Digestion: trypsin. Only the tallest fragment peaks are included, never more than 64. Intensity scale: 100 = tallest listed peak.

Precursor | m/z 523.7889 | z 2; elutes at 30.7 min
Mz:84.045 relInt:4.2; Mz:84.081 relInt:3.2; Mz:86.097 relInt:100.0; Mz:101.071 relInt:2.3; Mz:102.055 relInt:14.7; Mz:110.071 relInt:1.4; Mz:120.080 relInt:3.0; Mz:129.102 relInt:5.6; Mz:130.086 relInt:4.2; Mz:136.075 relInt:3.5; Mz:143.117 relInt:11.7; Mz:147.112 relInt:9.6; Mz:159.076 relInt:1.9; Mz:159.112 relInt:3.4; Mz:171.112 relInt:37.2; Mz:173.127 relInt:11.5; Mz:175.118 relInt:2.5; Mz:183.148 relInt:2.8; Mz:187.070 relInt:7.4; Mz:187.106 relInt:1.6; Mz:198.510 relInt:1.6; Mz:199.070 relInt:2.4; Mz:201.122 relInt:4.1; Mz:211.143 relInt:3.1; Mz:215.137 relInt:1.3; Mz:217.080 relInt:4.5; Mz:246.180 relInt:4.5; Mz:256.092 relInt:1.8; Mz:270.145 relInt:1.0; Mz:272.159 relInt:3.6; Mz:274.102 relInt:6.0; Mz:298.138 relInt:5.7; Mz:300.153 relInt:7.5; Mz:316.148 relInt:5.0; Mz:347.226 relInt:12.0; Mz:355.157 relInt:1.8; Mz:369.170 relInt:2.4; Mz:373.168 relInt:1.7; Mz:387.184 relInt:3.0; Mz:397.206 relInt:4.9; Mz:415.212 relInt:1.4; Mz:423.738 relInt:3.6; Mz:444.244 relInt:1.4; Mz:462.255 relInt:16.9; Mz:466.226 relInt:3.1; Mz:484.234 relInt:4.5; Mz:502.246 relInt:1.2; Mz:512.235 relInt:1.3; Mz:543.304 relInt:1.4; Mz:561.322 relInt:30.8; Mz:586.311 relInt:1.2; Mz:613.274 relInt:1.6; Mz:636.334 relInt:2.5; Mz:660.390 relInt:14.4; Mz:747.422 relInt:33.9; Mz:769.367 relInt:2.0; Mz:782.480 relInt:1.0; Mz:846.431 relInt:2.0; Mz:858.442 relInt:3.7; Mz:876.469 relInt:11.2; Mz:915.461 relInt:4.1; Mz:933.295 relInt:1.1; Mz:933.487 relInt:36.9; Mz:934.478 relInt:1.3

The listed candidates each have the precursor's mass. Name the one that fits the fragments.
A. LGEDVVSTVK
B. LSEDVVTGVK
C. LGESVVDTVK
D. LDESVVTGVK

Select C (LGESVVDTVK). b and y ions matched to peaks: 8 for A, 5 for B, 12 for C and 3 for D.

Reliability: 99%
Peak annotations: 84.045 -> imm. E-H2O, 84.081 -> imm. K-NH3, 86.097 -> imm. L/I, 102.055 -> imm. E, 129.102 -> y1-H2O, 130.086 -> y1-NH3, 143.117 -> a2, 147.112 -> y1, 159.076 -> internal-GE-CO, 159.112 -> internal-SV-CO, 171.112 -> b2, 173.127 -> internal-TV-CO, 187.070 -> internal-GE, 187.106 -> internal-SV, 199.070 -> internal-ES-H2O, 201.122 -> internal-TV, 217.080 -> internal-ES, 246.180 -> y2, 256.092 -> internal-GES-H2O, 272.159 -> a3, 274.102 -> internal-GES, 298.138 -> internal-ESV-H2O, 300.153 -> b3, 316.148 -> internal-ESV, 347.226 -> y3, 373.168 -> internal-GESV, 387.184 -> b4, 444.244 -> y4-H2O, 462.255 -> y4, 561.322 -> y5, 660.390 -> y6, 747.422 -> y7, 876.469 -> y8, 933.487 -> y9